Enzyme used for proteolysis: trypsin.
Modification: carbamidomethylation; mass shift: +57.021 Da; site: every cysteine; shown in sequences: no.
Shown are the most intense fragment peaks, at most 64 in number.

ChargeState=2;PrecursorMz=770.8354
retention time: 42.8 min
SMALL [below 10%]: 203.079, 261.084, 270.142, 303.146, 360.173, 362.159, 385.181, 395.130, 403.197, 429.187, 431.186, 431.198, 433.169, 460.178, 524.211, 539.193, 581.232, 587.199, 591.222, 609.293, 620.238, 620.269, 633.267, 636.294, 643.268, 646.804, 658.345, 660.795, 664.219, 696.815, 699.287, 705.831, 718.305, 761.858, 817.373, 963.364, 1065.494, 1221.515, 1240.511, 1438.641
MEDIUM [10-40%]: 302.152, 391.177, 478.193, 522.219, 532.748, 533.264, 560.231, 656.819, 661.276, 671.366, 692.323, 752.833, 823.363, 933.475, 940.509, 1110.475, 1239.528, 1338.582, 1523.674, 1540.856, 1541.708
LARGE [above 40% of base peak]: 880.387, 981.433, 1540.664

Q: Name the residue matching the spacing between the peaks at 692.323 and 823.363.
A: The separation is 131.040, consistent with methionine (M) at residue mass 131.040.

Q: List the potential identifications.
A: MAVEETGMGIMEDK - 99%

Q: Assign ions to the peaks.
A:
mz,ion
302.152,b3
391.177,y3
403.197,a4
431.198,b4
522.219,y4
560.231,b5
620.269,y11^2+
643.268,b6-H2O
660.795,y12-H2O^2+
661.276,b6
692.323,y6
718.305,b7
823.363,y7
880.387,y8
981.433,y9
1110.475,y10
1221.515,y11-H2O
1239.528,y11
1338.582,y12
1540.664,parent

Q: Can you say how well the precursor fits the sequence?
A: Referenced to the computed m/z of 770.8382, the error is -3.7 ppm.